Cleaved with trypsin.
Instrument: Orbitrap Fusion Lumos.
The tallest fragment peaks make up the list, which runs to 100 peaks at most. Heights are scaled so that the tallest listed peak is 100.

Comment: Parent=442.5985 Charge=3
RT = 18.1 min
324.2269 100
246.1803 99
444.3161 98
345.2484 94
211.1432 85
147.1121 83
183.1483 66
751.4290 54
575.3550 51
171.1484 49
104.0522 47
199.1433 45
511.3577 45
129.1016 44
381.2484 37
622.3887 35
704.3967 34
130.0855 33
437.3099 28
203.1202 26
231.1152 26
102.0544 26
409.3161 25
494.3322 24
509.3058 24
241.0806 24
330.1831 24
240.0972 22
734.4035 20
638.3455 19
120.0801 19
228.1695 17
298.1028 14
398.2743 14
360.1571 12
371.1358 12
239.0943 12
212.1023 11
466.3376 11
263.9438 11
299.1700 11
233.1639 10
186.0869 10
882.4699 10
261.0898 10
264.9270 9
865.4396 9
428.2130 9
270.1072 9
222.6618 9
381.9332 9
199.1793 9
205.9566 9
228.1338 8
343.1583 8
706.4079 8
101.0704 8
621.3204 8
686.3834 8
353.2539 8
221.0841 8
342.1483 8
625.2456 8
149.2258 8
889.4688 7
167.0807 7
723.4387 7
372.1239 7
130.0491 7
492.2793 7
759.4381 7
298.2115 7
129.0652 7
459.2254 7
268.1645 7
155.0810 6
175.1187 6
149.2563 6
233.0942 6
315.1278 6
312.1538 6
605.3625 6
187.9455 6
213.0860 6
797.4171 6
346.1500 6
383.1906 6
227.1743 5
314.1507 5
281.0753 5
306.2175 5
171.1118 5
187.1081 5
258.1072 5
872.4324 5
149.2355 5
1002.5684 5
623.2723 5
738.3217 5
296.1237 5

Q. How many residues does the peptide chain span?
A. Number of residues: 12.

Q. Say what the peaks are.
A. immonium Q at 101.0704, immonium E at 102.0544, immonium M at 104.0522, y1-18 at 129.1016, y1-17 at 130.0855, y1 at 147.1121, LG internal at 171.1118, VV-28 internal at 171.1484, a2 at 183.1483, GQ internal at 186.0869, VV internal at 199.1433, LL-28 internal at 199.1793, MV-28 internal at 203.1202, b2 at 211.1432, y4^2+ at 222.6618, LL internal at 227.1743, y2-18 at 228.1695, MV internal at 231.1152, EM-28 internal at 233.0942, QE-18 internal at 240.0972, y2 at 246.1803, QE internal at 258.1072, EM internal at 261.0898, VVV internal at 298.2115, LGQ internal at 299.1700, b3-18 at 306.2175, GQE internal at 315.1278, b3 at 324.2269, MVV internal at 330.1831, EMV-18 internal at 342.1483, y3 at 345.2484, EMV internal at 360.1571, PLLG internal at 381.2484, a4 at 409.3161, LGQE internal at 428.2130, b4 at 437.3099, y4 at 444.3161, EMVV internal at 459.2254, a5 at 466.3376, b5 at 494.3322, PLLGQ internal at 509.3058, y5 at 575.3550, b6-17 at 605.3625, b6 at 622.3887, PLLGQE internal at 638.3455, y6-18 at 686.3834, y6 at 704.3967, a7 at 723.4387, b7-17 at 734.4035, b7 at 751.4290, b8-17 at 865.4396, b8 at 882.4699, y8 at 889.4688, y9 at 1002.5684

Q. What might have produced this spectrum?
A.
- IPLLGQEMVVVK, 0.98

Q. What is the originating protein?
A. S-layer protein (slp, Q6M088), residues 251 to 262.

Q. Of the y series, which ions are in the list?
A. y1, y2, y3, y4, y5, y6, y8 and y9.

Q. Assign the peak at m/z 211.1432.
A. m/z 211.1432 corresponds to b2, i.e. the first 2 residues (IP), charge 1+.

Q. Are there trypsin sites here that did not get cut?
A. Zero missed sites.